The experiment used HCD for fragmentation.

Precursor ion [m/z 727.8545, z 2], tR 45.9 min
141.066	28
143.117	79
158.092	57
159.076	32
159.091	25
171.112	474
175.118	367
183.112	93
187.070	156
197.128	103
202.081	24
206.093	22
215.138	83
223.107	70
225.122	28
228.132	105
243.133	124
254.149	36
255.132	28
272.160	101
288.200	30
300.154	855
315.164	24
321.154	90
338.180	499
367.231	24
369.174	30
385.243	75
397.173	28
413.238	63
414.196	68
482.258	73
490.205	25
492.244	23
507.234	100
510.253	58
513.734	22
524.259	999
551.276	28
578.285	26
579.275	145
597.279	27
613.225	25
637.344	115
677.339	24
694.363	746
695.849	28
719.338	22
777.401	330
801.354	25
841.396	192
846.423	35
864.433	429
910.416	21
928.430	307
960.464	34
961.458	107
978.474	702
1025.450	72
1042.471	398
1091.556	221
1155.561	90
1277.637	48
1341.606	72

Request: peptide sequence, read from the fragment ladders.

With m/z 727.8545 and charge 2+, the precursor has a neutral mass of 1453.694 Da.

y ladder, read from the C-terminal end, beginning with water plus a proton (19.018):
y1 175.118: +156.100 = R
y2 338.180: +163.062 = Y
y3 524.259: +186.079 = W
y4 637.344: +113.085 = L/I
y5 694.363: +57.019 = G
y6 841.396: +147.033 = M(+15.99)
y7 928.430: +87.034 = S
y8 1042.471: +114.041 = N
y9 1155.561: +113.090 = L/I
Whole peptide (MH+) minus the last y ion: 299.14 = a gap, not read here

For the b series, read from the N-terminus and start from a proton (1.007):
b2 171.112: +170.105 = a gap that could be A + V, or G + L/I
b3 300.154: +129.042 = E
b4 413.238: +113.084 = L/I

Reading, N- to C-terminus: [gap 170.105]ELNSM[Oxidation]GLWYR (unresolved stretches are given as masses). L is written for L/I.

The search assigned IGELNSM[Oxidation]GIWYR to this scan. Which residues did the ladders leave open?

170.105 = IG (calculated 170.106)
The whole peptide comes to 1453.702 Da, against 1453.694 measured.

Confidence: 99%
Labelled peaks: {"175.118": "y1", "338.180": "y2", "524.259": "y3", "637.344": "y4", "694.363": "y5", "841.396": "y6", "928.430": "y7", "1042.471": "y8", "1155.561": "y9", "578.285": "y9++", "171.112": "b2", "300.154": "b3", "413.238": "b4", "158.092": "y1-NH3", "321.154": "y2-NH3", "507.234": "y3-NH3", "677.339": "y5-NH3", "777.401": "y6-CH4SO", "864.433": "y7-CH4SO", "910.416": "y7-H2O", "978.474": "y8-CH4SO", "1025.450": "y8-NH3", "1091.556": "y9-CH4SO", "510.253": "b5-NH3", "597.279": "b6-NH3", "143.117": "a2", "272.160": "a3", "385.243": "a4", "719.338": "precursor-NH3++", "159.076": "int(GE-CO)", "187.070": "int(GE)", "202.081": "int(NS)", "215.138": "int(EL-CO)", "225.122": "int(EL-H2O)", "228.132": "int(LN)", "243.133": "int(EL)", "315.164": "int(LNS)", "414.196": "int(GELN)", "159.091": "W immonium"}